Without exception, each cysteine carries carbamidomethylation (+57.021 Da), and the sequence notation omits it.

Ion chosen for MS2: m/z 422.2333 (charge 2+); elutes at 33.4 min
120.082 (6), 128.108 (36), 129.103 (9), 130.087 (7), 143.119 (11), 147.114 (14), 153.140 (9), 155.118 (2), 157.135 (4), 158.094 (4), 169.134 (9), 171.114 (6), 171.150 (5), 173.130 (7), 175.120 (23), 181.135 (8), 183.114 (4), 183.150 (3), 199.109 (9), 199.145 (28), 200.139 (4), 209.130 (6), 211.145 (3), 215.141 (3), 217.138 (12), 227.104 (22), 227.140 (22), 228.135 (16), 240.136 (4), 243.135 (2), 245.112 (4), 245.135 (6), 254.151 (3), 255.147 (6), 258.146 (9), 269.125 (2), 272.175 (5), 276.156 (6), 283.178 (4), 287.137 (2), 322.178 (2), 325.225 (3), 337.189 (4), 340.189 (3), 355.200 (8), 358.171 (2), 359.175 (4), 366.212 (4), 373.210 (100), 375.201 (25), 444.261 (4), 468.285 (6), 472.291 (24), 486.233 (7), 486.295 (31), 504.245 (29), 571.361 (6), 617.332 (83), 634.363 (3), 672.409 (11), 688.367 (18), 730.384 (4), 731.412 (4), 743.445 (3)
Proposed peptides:
1) [+42.0106]-LAIEAER [almost certain, 99%]
Calculated mass: 842.4498 Da
Precursor mass error: +2.7 ppm
Intensity explained: 39%
Residues whose order the peaks leave open: A5-E6
Fragment matches:
120.082 6 unassigned
128.108 36 a1
129.103 9 unassigned
130.087 7 unassigned
143.119 11 unassigned
147.114 14 unassigned
153.140 9 unassigned
155.118 2 unassigned
157.135 4 unassigned
158.094 4 y1-17
169.134 9 unassigned
171.114 6 unassigned
171.150 5 unassigned
173.130 7 unassigned
175.120 23 y1
181.135 8 unassigned
183.114 4 unassigned
183.150 3 unassigned
199.109 9 unassigned
199.145 28 a2
200.139 4 unassigned
209.130 6 b2-18
211.145 3 unassigned
215.141 3 unassigned
217.138 12 unassigned
227.104 22 unassigned
227.140 22 b2
228.135 16 unassigned
240.136 4 unassigned
243.135 2 unassigned
245.112 4 unassigned
245.135 6 unassigned
254.151 3 unassigned
255.147 6 unassigned
258.146 9 unassigned
269.125 2 unassigned
272.175 5 unassigned
276.156 6 unassigned
283.178 4 unassigned
287.137 2 y2-17
322.178 2 unassigned
325.225 3 unassigned
337.189 4 unassigned
340.189 3 unassigned
355.200 8 unassigned
358.171 2 y3-17
359.175 4 unassigned
366.212 4 unassigned
373.210 100 unassigned
375.201 25 y3
444.261 4 unassigned
468.285 6 unassigned
472.291 24 unassigned
486.233 7 y4-18
486.295 31 unassigned
504.245 29 y4
571.361 6 unassigned
617.332 83 y5
634.363 3 unassigned
672.409 11 unassigned
688.367 18 y6
730.384 4 unassigned
731.412 4 unassigned
743.445 3 unassigned

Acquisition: The sample analysed here came from Homo sapiens. Digest: trypsin. For these spectra the fragmentation method was HCD.